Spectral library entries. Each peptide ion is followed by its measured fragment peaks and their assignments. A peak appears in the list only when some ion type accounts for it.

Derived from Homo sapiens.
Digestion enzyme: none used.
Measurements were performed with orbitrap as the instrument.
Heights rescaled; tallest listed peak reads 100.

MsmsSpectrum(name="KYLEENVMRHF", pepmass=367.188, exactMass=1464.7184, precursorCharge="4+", ions=[(689.354, 5, "y5"), (590.287, 17, "y4"), (522.242, 2, "y8-H2O 2+"), (459.245, 6, "y3"), (457.719, 6, "y7-H2O 2+"), (405.249, 5, "b3"), (387.238, 4, "b3-H2O"), (345.184, 3, "y5 2+"), (303.146, 6, "y2"), (295.647, 3, "y4 2+"), (292.167, 7, "b2"), (274.157, 3, "b2-H2O"), (166.086, 5, "y1"), (136.076, 8, "immonium Y"), (120.081, 52, "immonium F"), (110.072, 20, "immonium H"), (102.056, 16, "immonium E"), (86.097, 100, "immonium L/I"), (84.082, 24, "immonium K-NH3"), (84.045, 21, "immonium E-H2O")])
How sure: 0.99

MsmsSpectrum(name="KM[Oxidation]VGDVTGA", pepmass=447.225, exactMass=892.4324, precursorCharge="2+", ions=[(683.375, 4, "b7-CH4SO"), (646.326, 13, "b6"), (618.328, 5, "a6"), (582.326, 12, "b6-CH4SO"), (547.255, 41, "b5"), (529.244, 5, "b5-H2O"), (483.254, 8, "b5-CH4SO"), (438.225, 3, "precursor-H2O 2+"), (432.228, 4, "b4"), (393.695, 3, "b8-H2O 2+"), (375.210, 6, "b3"), (374.192, 5, "b7 2+"), (373.175, 4, "int GDVT"), (365.184, 16, "b7-H2O 2+"), (276.139, 6, "b2"), (272.126, 6, "int VGD"), (248.125, 18, "y3"), (247.112, 4, "int M[Oxidation]V"), (212.140, 6, "b2-CH4SO"), (201.124, 3, "int VT"), (183.113, 2, "int VT-H2O"), (159.077, 21, "int TG"), (147.077, 100, "y2"), (141.066, 3, "int TG-H2O"), (131.081, 4, "int TG-CO"), (129.066, 7, "y2-H2O"), (90.056, 52, "y1"), (84.082, 21, "immonium K-NH3"), (74.061, 30, "immonium T"), (72.081, 32, "immonium V")])
How sure: 0.99

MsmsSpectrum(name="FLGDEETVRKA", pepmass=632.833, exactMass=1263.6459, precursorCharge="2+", ions=[(1117.589, 8, "y10"), (1004.505, 100, "y9"), (947.482, 10, "y8"), (832.452, 16, "y7"), (703.409, 12, "y6"), (574.372, 10, "y5"), (559.299, 10, "y10 2+"), (502.757, 18, "y9 2+"), (474.245, 4, "y8 2+"), (473.323, 4, "y4"), (433.206, 2, "b4"), (416.725, 2, "y7 2+"), (407.728, 2, "y7-H2O 2+"), (374.252, 3, "y3"), (318.183, 2, "b3"), (286.142, 2, "int LGD"), (261.161, 16, "b2"), (233.165, 60, "a2"), (218.150, 3, "y2"), (201.124, 2, "y2-NH3"), (173.057, 2, "int GD"), (171.113, 2, "int LG"), (120.082, 45, "immonium F"), (102.055, 3, "immonium E")])
How sure: 0.99

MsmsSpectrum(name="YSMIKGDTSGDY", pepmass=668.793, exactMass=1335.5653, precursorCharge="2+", ions=[(1173.512, 9, "y11"), (1155.500, 16, "b11"), (1137.488, 3, "b11-H2O"), (1086.480, 10, "y10"), (1040.474, 3, "b10"), (983.449, 2, "b9"), (955.439, 9, "y9"), (896.419, 3, "b8"), (842.354, 18, "y8"), (824.350, 2, "y8-H2O"), (795.379, 4, "b7"), (680.348, 2, "b6"), (495.228, 3, "b4"), (467.233, 6, "a4"), (441.165, 2, "y4"), (414.235, 2, "int IKGD"), (402.200, 2, "int KGDT"), (382.144, 9, "b3"), (364.133, 20, "b3-H2O"), (361.138, 3, "int GDTS"), (354.132, 2, "y3"), (301.151, 2, "int KGD"), (297.109, 14, "y2"), (279.098, 3, "y2-H2O"), (260.087, 6, "int SGD"), (251.103, 20, "b2"), (245.133, 2, "int MI"), (242.188, 4, "int IK"), (233.093, 7, "b2-H2O"), (223.108, 23, "a2"), (219.080, 2, "int SM"), (217.138, 5, "int MI-CO"), (182.082, 46, "y1"), (173.056, 3, "int GD"), (145.062, 2, "int SG"), (136.076, 100, "immonium Y"), (104.054, 14, "immonium M")])
How sure: 0.99

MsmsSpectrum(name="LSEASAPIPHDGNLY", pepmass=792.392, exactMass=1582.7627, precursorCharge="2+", ions=[(1254.612, 5, "y12"), (1183.573, 10, "y11"), (1096.544, 9, "y10"), (1025.504, 42, "y9"), (1008.482, 4, "y9-NH3"), (928.448, 2, "y8"), (815.368, 100, "y7"), (797.362, 5, "y7-H2O"), (718.316, 9, "y6"), (634.295, 23, "int PHDGNL"), (560.284, 4, "int PIPHD"), (559.272, 3, "b6"), (541.263, 6, "b6-H2O"), (521.213, 10, "int PHDGN"), (470.225, 5, "b5-H2O"), (445.256, 4, "int PIPH"), (401.206, 5, "b4"), (400.183, 4, "int DGNL"), (383.195, 4, "b4-H2O"), (350.147, 10, "int PHD"), (330.167, 10, "b3"), (312.156, 20, "b3-H2O"), (288.120, 19, "int SEA"), (270.109, 9, "int SEA-H2O"), (235.120, 12, "int PH"), (217.083, 12, "int SE"), (211.144, 3, "int PI"), (207.125, 3, "int PH-CO"), (201.124, 12, "b2"), (201.089, 3, "int EA"), (199.072, 6, "int SE-H2O"), (183.149, 4, "int PI-CO"), (183.113, 11, "b2-H2O"), (173.129, 8, "a2"), (159.077, 3, "int AS"), (136.076, 4, "immonium Y"), (110.071, 5, "immonium H")])
How sure: 0.99